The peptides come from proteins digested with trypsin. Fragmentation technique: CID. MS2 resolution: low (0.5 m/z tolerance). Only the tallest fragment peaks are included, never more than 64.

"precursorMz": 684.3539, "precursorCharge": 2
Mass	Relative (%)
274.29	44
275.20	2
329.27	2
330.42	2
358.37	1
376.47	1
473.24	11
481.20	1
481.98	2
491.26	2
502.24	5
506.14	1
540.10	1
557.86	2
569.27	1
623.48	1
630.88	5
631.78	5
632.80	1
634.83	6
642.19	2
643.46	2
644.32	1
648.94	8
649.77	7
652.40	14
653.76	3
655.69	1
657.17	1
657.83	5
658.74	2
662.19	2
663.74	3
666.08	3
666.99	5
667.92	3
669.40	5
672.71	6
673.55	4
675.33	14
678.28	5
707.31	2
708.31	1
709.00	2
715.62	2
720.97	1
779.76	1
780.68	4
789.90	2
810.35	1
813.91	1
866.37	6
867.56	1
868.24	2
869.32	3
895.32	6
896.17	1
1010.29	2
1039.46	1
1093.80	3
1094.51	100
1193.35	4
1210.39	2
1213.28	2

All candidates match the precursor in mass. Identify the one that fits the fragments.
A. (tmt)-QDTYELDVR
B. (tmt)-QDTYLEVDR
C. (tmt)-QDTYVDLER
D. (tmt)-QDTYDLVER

Choice A ((tmt)-QDTYELDVR).

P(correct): 0.95
Peak identities:
274.29  y2
502.24  y4
895.32  y7
1010.29  y8
473.24  b2
866.37  b5
1094.51  b7
675.33  parent-H2O²⁺
867.56  b5 13C
896.17  y7 13C